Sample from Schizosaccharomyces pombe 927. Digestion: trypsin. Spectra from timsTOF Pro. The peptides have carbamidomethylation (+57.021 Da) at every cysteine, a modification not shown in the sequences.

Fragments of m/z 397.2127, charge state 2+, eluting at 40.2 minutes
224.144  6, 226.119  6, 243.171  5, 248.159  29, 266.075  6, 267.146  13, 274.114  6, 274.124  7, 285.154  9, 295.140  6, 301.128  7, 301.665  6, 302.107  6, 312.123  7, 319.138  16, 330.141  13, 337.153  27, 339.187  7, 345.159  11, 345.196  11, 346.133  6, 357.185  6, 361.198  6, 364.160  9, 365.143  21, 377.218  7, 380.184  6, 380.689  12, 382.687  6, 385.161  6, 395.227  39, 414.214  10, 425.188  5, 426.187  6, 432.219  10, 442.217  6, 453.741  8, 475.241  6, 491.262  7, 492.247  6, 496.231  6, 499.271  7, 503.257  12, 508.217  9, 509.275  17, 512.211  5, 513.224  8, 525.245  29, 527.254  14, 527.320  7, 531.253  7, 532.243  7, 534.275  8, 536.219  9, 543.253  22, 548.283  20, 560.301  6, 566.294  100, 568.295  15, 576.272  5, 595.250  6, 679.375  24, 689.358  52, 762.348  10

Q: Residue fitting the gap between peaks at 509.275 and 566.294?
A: Difference 57.019, in line with glycine (G) (residue mass 57.021).

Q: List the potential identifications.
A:
- NLGNFTK - 0.99

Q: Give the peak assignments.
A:
248.16,y2
395.23,y3
509.28,y4
566.29,y5
679.38,y6
285.15,b3
377.22,y3-H2O
491.26,y4-H2O
492.25,y4-NH3
548.28,y5-H2O
267.15,b3-H2O
319.14,int. GNF

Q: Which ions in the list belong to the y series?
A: y2, y3, y4, y5 and y6.